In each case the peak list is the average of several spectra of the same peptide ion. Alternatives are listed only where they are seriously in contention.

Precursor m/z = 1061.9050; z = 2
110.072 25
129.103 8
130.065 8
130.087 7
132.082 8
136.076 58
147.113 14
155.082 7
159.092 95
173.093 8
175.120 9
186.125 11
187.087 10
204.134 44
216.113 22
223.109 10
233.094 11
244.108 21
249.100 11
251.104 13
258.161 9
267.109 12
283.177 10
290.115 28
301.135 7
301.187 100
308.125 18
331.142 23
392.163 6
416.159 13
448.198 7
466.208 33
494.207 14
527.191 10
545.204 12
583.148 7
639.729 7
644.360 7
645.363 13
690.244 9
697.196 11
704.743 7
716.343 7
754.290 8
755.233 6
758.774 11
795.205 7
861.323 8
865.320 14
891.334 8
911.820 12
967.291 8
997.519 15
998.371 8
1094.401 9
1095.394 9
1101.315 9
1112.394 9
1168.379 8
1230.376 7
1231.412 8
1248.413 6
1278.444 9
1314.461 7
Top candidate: YSGWVESSDNDEHYDPGK and a potassium ion in place of a proton (+37.956 Da), position not fixed by the fragments [confident, 99%]
From protein: Protease 7 (ompT, P09169)
Marked peaks: 301.187 [y3] | 159.092 [W immonium] | 136.076 [Y immonium] | 204.134 [y2] | 466.208 [a4] | 290.115 [b3-H2O] | 110.072 [H immonium] | 331.142 [internal SGW] | 216.113 [internal GW-CO] | 244.108 [internal GW] | 308.125 [b3] | 147.113 [y1] | 494.207 [b4] | 251.104 [b2] | 416.159 [internal HYD] | 911.820 [b15^2] | 545.204 [internal EHYD] | 267.109 [internal EH] | 233.094 [b2-H2O] | 249.100 [internal EH-H2O] | 186.125 [y2-H2O] | 283.177 [y3-H2O] | 223.109 [a2] | 1278.444 [b11] | 1095.394 [y9-NH3] | 1112.394 [y9] | 1094.401 [y9-H2O] | 129.103 [y1-H2O] | 998.371 [y8] | 716.343 [y6] | 155.082 [internal PG] | 1314.461 [y11] | 130.087 [y1-NH3] | 301.135 [internal HY]

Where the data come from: Origin (species): Escherichia coli. Method used for fragmentation: HCD.